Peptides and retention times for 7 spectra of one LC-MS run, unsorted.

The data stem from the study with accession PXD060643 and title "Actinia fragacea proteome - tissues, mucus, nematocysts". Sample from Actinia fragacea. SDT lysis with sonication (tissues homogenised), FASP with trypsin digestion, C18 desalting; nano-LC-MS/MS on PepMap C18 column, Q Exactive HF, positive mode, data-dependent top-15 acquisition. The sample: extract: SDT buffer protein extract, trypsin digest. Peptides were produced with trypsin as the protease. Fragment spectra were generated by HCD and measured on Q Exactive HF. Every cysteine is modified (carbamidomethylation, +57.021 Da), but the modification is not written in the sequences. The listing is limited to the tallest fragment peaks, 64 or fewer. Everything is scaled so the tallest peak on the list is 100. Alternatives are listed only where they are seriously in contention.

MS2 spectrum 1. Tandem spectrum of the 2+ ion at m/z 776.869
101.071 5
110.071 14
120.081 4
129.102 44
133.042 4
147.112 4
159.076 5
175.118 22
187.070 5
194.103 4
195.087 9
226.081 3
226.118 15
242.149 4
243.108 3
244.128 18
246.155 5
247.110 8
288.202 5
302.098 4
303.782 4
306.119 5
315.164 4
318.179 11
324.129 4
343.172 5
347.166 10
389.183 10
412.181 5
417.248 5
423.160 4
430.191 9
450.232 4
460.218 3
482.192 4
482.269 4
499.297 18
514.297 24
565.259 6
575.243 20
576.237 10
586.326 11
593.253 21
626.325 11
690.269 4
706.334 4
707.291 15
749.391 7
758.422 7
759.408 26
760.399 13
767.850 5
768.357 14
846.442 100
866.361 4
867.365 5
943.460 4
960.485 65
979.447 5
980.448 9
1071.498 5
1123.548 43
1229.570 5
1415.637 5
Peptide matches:
#1 DADKYNPYSPQVR 99%
Fragment annotation:
101.071 5 immonium Q
110.071 14 unknown
120.081 4 unknown
129.102 44 unknown
133.042 4 unknown
147.112 4 unknown
159.076 5 a2
175.118 22 y1
187.070 5 b2
194.103 4 unknown
195.087 9 unknown
226.081 3 unknown
226.118 15 internal-PQ
242.149 4 unknown
243.108 3 unknown
244.128 18 internal-DK
246.155 5 unknown
247.110 8 unknown
288.202 5 unknown
302.098 4 b3
303.782 4 unknown
306.119 5 unknown
315.164 4 internal-ADK
318.179 11 unknown
324.129 4 unknown
343.172 5 unknown
347.166 10 unknown
389.183 10 unknown
412.181 5 b4-H2O
417.248 5 unknown
423.160 4 unknown
430.191 9 b4
450.232 4 unknown
460.218 3 unknown
482.192 4 unknown
482.269 4 y4-NH3
499.297 18 y4
514.297 24 unknown
565.259 6 a5
575.243 20 b5-H2O
576.237 10 unknown
586.326 11 y5
593.253 21 b5
626.325 11 y10++
690.269 4 b6-NH3
706.334 4 unknown
707.291 15 b6
749.391 7 y6
758.422 7 unknown
759.408 26 unknown
760.399 13 unknown
767.850 5 unknown
768.357 14 parent-NH3++
846.442 100 y7
866.361 4 unknown
867.365 5 unknown
943.460 4 y8-NH3
960.485 65 y8
979.447 5 unknown
980.448 9 unknown
1071.498 5 unknown
1123.548 43 y9
1229.570 5 unknown
1415.637 5 unknown
tR = 25.2 min

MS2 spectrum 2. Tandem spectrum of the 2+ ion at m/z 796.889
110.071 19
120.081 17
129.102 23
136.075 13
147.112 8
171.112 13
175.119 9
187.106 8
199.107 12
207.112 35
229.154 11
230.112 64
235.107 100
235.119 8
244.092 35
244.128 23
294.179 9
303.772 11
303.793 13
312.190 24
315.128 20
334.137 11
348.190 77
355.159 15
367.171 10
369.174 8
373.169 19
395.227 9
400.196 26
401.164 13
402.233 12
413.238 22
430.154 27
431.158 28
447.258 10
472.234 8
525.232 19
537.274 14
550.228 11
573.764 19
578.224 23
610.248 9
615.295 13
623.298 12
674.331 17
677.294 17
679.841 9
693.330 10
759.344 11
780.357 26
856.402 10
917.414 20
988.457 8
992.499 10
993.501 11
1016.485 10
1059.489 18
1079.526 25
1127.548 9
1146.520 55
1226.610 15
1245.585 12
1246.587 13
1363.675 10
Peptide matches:
#1 SFLVSADQAHAVHPN 99%
Fragment annotation:
110.071 19 immonium H
120.081 17 immonium F
129.102 23 unknown
136.075 13 unknown
147.112 8 unknown
171.112 13 internal-AV
175.119 9 unknown
187.106 8 internal-VS
199.107 12 unknown
207.112 35 a2
229.154 11 unknown
230.112 64 y2
235.107 100 b2
235.119 8 internal-HP
244.092 35 internal-DQ
244.128 23 unknown
294.179 9 unknown
303.772 11 unknown
303.793 13 unknown
312.190 24 unknown
315.128 20 internal-ADQ
334.137 11 unknown
348.190 77 b3
355.159 15 unknown
367.171 10 y3
369.174 8 unknown
373.169 19 internal-VSAD
395.227 9 unknown
400.196 26 unknown
401.164 13 unknown
402.233 12 unknown
413.238 22 unknown
430.154 27 unknown
431.158 28 unknown
447.258 10 b4
472.234 8 unknown
525.232 19 unknown
537.274 14 y5
550.228 11 unknown
573.764 19 y11++
578.224 23 unknown
610.248 9 unknown
615.295 13 unknown
623.298 12 y12++
674.331 17 y6
677.294 17 unknown
679.841 9 y13++
693.330 10 unknown
759.344 11 unknown
780.357 26 unknown
856.402 10 y8-NH3
917.414 20 unknown
988.457 8 y9
992.499 10 unknown
993.501 11 unknown
1016.485 10 unknown
1059.489 18 y10
1079.526 25 unknown
1127.548 9 b11
1146.520 55 y11
1226.610 15 b12
1245.585 12 y12
1246.587 13 y12 M+1
1363.675 10 b13
tR = 32.3 min

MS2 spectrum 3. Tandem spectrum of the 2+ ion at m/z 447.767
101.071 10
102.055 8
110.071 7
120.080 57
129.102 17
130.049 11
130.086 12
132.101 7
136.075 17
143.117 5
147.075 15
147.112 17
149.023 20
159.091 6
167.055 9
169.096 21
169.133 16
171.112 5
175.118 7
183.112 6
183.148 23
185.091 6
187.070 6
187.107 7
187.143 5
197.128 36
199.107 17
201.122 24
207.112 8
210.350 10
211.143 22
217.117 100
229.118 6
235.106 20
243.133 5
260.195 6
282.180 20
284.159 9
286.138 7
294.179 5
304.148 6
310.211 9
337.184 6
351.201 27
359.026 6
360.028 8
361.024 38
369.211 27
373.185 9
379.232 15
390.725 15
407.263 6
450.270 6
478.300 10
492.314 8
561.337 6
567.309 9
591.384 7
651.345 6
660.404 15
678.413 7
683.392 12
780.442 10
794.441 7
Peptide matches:
#1 VPLPALSPT 99%
Fragment annotation:
101.071 10 unknown
102.055 8 y1-H2O
110.071 7 unknown
120.080 57 unknown
129.102 17 unknown
130.049 11 unknown
130.086 12 unknown
132.101 7 unknown
136.075 17 unknown
143.117 5 unknown
147.075 15 unknown
147.112 17 unknown
149.023 20 unknown
159.091 6 unknown
167.055 9 unknown
169.096 21 unknown
169.133 16 a2
171.112 5 unknown
175.118 7 unknown
183.112 6 unknown
183.148 23 unknown
185.091 6 unknown
187.070 6 unknown
187.107 7 unknown
187.143 5 unknown
197.128 36 b2
199.107 17 y2-H2O
201.122 24 unknown
207.112 8 unknown
210.350 10 unknown
211.143 22 unknown
217.117 100 y2
229.118 6 unknown
235.106 20 unknown
243.133 5 unknown
260.195 6 unknown
282.180 20 internal-LPA
284.159 9 unknown
286.138 7 y3-H2O
294.179 5 unknown
304.148 6 y3
310.211 9 b3
337.184 6 unknown
351.201 27 unknown
359.026 6 unknown
360.028 8 unknown
361.024 38 unknown
369.211 27 internal-PALS
373.185 9 unknown
379.232 15 internal-PLPA
390.725 15 unknown
407.263 6 b4
450.270 6 unknown
478.300 10 b5
492.314 8 internal-PLPAL
561.337 6 unknown
567.309 9 y6-H2O
591.384 7 b6
651.345 6 unknown
660.404 15 b7-H2O
678.413 7 b7
683.392 12 unknown
780.442 10 unknown
794.441 7 unknown
tR = 55.2 min

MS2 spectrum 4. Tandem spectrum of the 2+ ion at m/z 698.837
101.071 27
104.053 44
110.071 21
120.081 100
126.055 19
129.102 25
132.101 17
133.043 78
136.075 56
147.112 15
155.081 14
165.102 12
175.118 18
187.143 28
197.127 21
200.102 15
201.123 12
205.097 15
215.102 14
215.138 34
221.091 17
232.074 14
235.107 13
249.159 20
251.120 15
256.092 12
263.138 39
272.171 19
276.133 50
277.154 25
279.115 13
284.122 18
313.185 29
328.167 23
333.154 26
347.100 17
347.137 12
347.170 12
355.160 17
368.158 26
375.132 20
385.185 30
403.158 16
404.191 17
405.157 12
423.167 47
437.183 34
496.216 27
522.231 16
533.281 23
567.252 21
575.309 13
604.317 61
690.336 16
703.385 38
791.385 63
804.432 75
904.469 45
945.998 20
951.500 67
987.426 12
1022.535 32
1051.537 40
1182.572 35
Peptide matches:
#1 VDCAFTVAFNPR 99%
Fragment annotation:
101.071 27 unknown
104.053 44 unknown
110.071 21 unknown
120.081 100 immonium F
126.055 19 unknown
129.102 25 unknown
132.101 17 unknown
133.043 78 immonium C(cam)
136.075 56 unknown
147.112 15 unknown
155.081 14 unknown
165.102 12 unknown
175.118 18 y1
187.143 28 unknown
197.127 21 unknown
200.102 15 unknown
201.123 12 unknown
205.097 15 unknown
215.102 14 b2
215.138 34 unknown
221.091 17 unknown
232.074 14 unknown
235.107 13 unknown
249.159 20 unknown
251.120 15 unknown
256.092 12 unknown
263.138 39 unknown
272.171 19 y2
276.133 50 unknown
277.154 25 unknown
279.115 13 unknown
284.122 18 unknown
313.185 29 unknown
328.167 23 unknown
333.154 26 internal-AFN
347.100 17 internal-DCA
347.137 12 a3
347.170 12 unknown
355.160 17 unknown
368.158 26 unknown
375.132 20 b3
385.185 30 unknown
403.158 16 unknown
404.191 17 unknown
405.157 12 unknown
423.167 47 unknown
437.183 34 unknown
496.216 27 unknown
522.231 16 unknown
533.281 23 y4
567.252 21 unknown
575.309 13 unknown
604.317 61 y5
690.336 16 unknown
703.385 38 y6
791.385 63 unknown
804.432 75 y7
904.469 45 unknown
945.998 20 unknown
951.500 67 y8
987.426 12 unknown
1022.535 32 y9
1051.537 40 unknown
1182.572 35 y10
tR = 51.4 min

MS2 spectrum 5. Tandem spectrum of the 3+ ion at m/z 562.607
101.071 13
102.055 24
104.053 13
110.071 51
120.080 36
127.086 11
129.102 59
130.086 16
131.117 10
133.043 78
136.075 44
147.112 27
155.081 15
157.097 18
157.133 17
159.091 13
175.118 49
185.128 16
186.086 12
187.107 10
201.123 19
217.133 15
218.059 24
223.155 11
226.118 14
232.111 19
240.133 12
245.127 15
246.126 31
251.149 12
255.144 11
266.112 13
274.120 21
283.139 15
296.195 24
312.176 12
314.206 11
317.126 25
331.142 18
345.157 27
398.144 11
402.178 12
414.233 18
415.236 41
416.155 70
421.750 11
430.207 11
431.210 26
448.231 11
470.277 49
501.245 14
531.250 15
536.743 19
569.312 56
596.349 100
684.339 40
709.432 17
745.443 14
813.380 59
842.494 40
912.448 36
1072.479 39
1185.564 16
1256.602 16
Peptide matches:
#1 VGCIALCVEDGSLHR 99%
Fragment annotation:
101.071 13 unknown
102.055 24 immonium E
104.053 13 unknown
110.071 51 immonium H
120.080 36 unknown
127.086 11 unknown
129.102 59 a2
130.086 16 unknown
131.117 10 unknown
133.043 78 immonium C(cam)
136.075 44 unknown
147.112 27 unknown
155.081 15 unknown
157.097 18 b2
157.133 17 unknown
159.091 13 unknown
175.118 49 y1
185.128 16 unknown
186.086 12 unknown
187.107 10 unknown
201.123 19 unknown
217.133 15 unknown
218.059 24 unknown
223.155 11 unknown
226.118 14 unknown
232.111 19 unknown
240.133 12 unknown
245.127 15 unknown
246.126 31 unknown
251.149 12 unknown
255.144 11 unknown
266.112 13 unknown
274.120 21 unknown
283.139 15 unknown
296.195 24 unknown
312.176 12 y2
314.206 11 unknown
317.126 25 b3
331.142 18 internal-GCI
345.157 27 internal-CIA
398.144 11 unknown
402.178 12 internal-GCIA
414.233 18 unknown
415.236 41 unknown
416.155 70 unknown
421.750 11 unknown
430.207 11 b4
431.210 26 unknown
448.231 11 unknown
470.277 49 unknown
501.245 14 b5
531.250 15 unknown
536.743 19 y9++
569.312 56 y5
596.349 100 unknown
684.339 40 y6
709.432 17 unknown
745.443 14 unknown
813.380 59 y7
842.494 40 unknown
912.448 36 y8
1072.479 39 y9
1185.564 16 y10
1256.602 16 y11
tR = 40.3 min

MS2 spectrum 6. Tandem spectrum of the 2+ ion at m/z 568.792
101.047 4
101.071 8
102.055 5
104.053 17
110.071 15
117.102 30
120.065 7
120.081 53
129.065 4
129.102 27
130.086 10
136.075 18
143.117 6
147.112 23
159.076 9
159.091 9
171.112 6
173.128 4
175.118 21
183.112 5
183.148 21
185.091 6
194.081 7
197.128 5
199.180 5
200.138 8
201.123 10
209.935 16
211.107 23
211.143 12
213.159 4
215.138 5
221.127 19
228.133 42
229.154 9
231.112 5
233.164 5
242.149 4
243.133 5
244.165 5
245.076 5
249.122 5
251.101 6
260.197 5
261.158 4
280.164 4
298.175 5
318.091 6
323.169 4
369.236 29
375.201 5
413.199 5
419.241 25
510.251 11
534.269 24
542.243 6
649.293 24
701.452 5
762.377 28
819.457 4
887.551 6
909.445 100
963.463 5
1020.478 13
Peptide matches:
#1 VQFLDDMLR 99%
Fragment annotation:
101.047 4 unknown
101.071 8 immonium Q
102.055 5 unknown
104.053 17 immonium M
110.071 15 unknown
117.102 30 unknown
120.065 7 unknown
120.081 53 immonium F
129.065 4 unknown
129.102 27 unknown
130.086 10 unknown
136.075 18 unknown
143.117 6 unknown
147.112 23 unknown
159.076 9 unknown
159.091 9 unknown
171.112 6 unknown
173.128 4 unknown
175.118 21 y1
183.112 5 unknown
183.148 21 unknown
185.091 6 unknown
194.081 7 unknown
197.128 5 unknown
199.180 5 unknown
200.138 8 a2
201.123 10 unknown
209.935 16 unknown
211.107 23 b2-NH3
211.143 12 unknown
213.159 4 unknown
215.138 5 unknown
221.127 19 unknown
228.133 42 b2
229.154 9 unknown
231.112 5 unknown
233.164 5 internal-FL-CO
242.149 4 unknown
243.133 5 unknown
244.165 5 unknown
245.076 5 unknown
249.122 5 unknown
251.101 6 unknown
260.197 5 unknown
261.158 4 internal-FL
280.164 4 unknown
298.175 5 unknown
318.091 6 unknown
323.169 4 unknown
369.236 29 unknown
375.201 5 b3
413.199 5 unknown
419.241 25 y3
510.251 11 y8-H2O++
534.269 24 y4
542.243 6 unknown
649.293 24 y5
701.452 5 unknown
762.377 28 y6
819.457 4 unknown
887.551 6 unknown
909.445 100 y7
963.463 5 unknown
1020.478 13 y8-NH3
tR = 59.1 min

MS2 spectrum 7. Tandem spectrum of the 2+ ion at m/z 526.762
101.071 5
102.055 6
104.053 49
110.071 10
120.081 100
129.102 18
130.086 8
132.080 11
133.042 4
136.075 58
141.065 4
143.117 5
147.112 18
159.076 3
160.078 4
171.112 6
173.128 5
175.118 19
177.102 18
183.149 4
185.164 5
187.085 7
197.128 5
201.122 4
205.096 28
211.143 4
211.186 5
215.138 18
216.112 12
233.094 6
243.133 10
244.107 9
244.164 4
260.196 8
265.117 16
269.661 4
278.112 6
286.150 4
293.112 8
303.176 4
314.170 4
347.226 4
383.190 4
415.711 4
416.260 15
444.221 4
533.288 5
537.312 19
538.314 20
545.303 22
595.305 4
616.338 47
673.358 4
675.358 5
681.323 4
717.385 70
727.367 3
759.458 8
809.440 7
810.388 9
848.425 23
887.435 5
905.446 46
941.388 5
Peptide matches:
#1 FGMTAELQR 99%
Fragment annotation:
101.071 5 immonium Q
102.055 6 immonium E
104.053 49 immonium M
110.071 10 unknown
120.081 100 immonium F
129.102 18 unknown
130.086 8 unknown
132.080 11 unknown
133.042 4 unknown
136.075 58 unknown
141.065 4 unknown
143.117 5 unknown
147.112 18 unknown
159.076 3 unknown
160.078 4 unknown
171.112 6 unknown
173.128 5 unknown
175.118 19 y1
177.102 18 a2
183.149 4 unknown
185.164 5 unknown
187.085 7 b2-H2O
197.128 5 unknown
201.122 4 unknown
205.096 28 b2
211.143 4 unknown
211.186 5 unknown
215.138 18 internal-EL-CO
216.112 12 unknown
233.094 6 internal-MT
243.133 10 internal-EL
244.107 9 unknown
244.164 4 unknown
260.196 8 unknown
265.117 16 unknown
269.661 4 unknown
278.112 6 unknown
286.150 4 y2-NH3
293.112 8 unknown
303.176 4 y2
314.170 4 internal-AEL
347.226 4 unknown
383.190 4 unknown
415.711 4 y7-H2O++
416.260 15 y3
444.221 4 y8-H2O++
533.288 5 unknown
537.312 19 unknown
538.314 20 unknown
545.303 22 y4
595.305 4 unknown
616.338 47 y5
673.358 4 unknown
675.358 5 unknown
681.323 4 unknown
717.385 70 y6
727.367 3 unknown
759.458 8 unknown
809.440 7 unknown
810.388 9 unknown
848.425 23 y7
887.435 5 y8-H2O
905.446 46 y8
941.388 5 unknown
tR = 34.6 min